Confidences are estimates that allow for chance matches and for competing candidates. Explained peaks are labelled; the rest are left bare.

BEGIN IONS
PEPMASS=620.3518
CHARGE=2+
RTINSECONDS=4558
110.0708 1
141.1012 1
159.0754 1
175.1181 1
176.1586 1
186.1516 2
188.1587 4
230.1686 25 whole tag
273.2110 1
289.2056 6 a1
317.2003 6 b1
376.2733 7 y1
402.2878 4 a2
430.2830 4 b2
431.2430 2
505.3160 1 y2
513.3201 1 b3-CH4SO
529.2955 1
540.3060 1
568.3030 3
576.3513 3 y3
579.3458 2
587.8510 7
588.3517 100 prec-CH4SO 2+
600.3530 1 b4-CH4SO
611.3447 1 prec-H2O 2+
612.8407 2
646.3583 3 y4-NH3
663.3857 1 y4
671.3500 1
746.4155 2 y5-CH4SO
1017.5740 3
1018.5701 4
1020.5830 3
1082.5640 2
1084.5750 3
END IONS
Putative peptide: [+229.1629]-SLM[+15.9949]SAEK[+229.1629]
Estimated probability: 99%
Modified residues: a TMT 6/10/11-plex tag on the N-terminus, oxidation on M3 and a TMT 6/10/11-plex tag on K7 | Formula: C47[13C]8H96N10[15N]2O17S | Calculated monoisotopic mass: 1238.6946 Da | Error: -4.5 ppm | Observed mass: 1238.689 Da | Stretches of unproven order: none

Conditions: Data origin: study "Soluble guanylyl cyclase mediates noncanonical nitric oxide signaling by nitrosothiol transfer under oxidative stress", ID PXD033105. The study's record names Mus musculus and Rattus norvegicus. enzyme=trypsin. Spectrometer: Q Exactive HF.